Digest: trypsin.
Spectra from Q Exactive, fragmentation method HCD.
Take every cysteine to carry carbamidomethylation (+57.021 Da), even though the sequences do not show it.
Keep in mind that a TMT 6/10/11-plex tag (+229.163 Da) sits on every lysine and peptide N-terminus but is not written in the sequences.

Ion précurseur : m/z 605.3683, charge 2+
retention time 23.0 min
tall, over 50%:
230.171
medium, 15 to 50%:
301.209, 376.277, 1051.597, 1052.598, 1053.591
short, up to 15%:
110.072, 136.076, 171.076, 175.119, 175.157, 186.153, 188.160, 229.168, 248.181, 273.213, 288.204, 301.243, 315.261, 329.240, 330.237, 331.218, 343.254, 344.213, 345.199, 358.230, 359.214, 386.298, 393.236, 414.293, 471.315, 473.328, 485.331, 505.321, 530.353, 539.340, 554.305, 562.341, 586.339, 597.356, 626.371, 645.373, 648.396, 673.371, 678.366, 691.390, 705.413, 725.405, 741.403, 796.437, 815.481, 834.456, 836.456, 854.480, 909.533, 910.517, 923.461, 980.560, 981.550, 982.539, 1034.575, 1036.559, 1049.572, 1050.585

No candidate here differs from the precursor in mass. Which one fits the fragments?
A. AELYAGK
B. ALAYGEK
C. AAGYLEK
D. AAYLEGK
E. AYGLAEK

B

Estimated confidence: secure, 99%
Peak assignments: immonium Y = 136.076, cleaved tag = 230.171, a1 = 273.213, b1 = 301.209, y1 = 376.277, a2 = 386.298, b2 = 414.293, b3 = 485.331, y2 = 505.321, y3 = 562.341, b4 = 648.396, b5 = 705.413, y4 = 725.405, y5 = 796.437, b6 = 834.456, y6 = 909.533